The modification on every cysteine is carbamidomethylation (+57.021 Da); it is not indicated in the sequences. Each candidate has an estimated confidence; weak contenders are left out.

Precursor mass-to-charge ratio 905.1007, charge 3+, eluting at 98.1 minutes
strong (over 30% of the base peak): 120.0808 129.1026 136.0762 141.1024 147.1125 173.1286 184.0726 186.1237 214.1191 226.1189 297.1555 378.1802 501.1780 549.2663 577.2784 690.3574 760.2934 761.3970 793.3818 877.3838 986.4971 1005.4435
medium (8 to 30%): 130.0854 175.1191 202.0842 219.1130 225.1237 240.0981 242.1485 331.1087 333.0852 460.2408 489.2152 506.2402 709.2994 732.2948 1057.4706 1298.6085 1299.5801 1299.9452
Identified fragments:
136.0762 → imm(Y)
577.2784 → y5
986.4971 → y9
297.1555 → int PQA
378.1802 → y3
147.1125 → y1
690.3574 → y6
760.2934 → b6
761.3970 → y7
129.1026 → y1-H2O
184.0726 → int GGS-H2O
732.2948 → a6
489.2152 → y4-NH3
1298.6085 → b11
1057.4706 → b9
202.0842 → int GGS
506.2402 → y4
130.0854 → y1-NH3
Possible sequences:
#1 YSNEEHPISLQLGGSDPQALAQCAK | 90%
Mods: only the fixed ones
Molecular formula: C115H181N33O41S
Intensity explained: 51%
Protein's organism: Proteus mirabilis
Observed mass: 2712.280 Da
Residues the ladder does not order: Y1-H6, P7-S9, L10-Q11, L12-D16, P17-Q18, C23-A24

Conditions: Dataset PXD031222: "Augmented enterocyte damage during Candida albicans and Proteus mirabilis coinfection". The study covers Candida albicans and Proteus mirabilis HI4320. Experimental condition: strain: HI4320; medium: KBM cell culture medium; treatment: none (unconditioned medium); time: 5 h. Digest: trypsin. Which instrument? Q Exactive HF.